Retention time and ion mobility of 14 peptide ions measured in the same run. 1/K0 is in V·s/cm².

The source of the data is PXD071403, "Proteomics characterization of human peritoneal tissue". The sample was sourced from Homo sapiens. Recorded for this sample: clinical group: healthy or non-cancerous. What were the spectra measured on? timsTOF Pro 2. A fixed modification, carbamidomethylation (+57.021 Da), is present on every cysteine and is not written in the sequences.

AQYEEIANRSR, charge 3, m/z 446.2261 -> 1/K0 0.738, RT 8.2 min
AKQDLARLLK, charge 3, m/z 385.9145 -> 1/K0 0.699, RT 11.8 min
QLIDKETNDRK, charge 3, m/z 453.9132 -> 1/K0 0.723, RT 5.1 min
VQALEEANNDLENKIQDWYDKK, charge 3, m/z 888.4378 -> 1/K0 0.979, RT 30.0 min
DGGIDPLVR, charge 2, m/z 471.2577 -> 1/K0 0.782, RT 18.0 min
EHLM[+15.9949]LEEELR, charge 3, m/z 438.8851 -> 1/K0 0.725, RT 16.4 min
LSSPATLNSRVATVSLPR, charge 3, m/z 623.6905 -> 1/K0 0.811, RT 20.8 min
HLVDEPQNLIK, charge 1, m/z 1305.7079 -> 1/K0 1.540, RT 15.9 min
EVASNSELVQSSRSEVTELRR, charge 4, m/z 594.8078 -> 1/K0 0.838, RT 16.8 min
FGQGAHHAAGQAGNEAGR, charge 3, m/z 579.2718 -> 1/K0 0.776, RT 5.0 min
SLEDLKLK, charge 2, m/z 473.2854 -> 1/K0 0.802, RT 14.9 min
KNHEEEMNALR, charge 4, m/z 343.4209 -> 1/K0 0.642, RT 6.4 min
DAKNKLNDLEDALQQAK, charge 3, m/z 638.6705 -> 1/K0 0.846, RT 23.8 min
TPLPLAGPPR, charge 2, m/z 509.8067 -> 1/K0 0.819, RT 16.4 min